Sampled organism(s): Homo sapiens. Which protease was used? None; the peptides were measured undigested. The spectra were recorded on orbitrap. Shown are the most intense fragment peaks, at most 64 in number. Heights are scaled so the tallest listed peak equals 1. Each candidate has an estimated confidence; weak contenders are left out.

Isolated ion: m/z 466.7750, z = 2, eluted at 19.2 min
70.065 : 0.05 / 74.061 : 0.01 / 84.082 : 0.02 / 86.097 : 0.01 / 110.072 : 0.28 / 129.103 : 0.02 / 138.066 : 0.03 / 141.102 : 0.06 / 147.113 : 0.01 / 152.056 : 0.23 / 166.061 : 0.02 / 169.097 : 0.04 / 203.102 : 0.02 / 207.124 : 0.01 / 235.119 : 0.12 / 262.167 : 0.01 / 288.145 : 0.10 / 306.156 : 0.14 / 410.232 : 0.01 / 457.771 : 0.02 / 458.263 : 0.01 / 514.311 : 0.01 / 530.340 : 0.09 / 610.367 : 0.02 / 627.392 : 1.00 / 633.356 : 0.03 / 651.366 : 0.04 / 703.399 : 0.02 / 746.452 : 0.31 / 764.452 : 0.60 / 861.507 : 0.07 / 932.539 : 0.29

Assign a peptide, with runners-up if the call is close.
APHPGKRGL (prob. 99%)

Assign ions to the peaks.
530.340 -> y5, 627.392 -> y6, 764.452 -> y7, 861.507 -> y8, 169.097 -> b2, 306.156 -> b3, 610.367 -> y6-NH3, 288.145 -> b3-H2O, 141.102 -> a2, 457.771 -> prec-H2O++, 458.263 -> prec-NH3++, 932.539 -> prec, 207.124 -> int. PH-CO, 235.119 -> int. PH, 70.065 -> P immonium, 84.082 -> K-NH3 immonium, 86.097 -> L/I immonium, 110.072 -> H immonium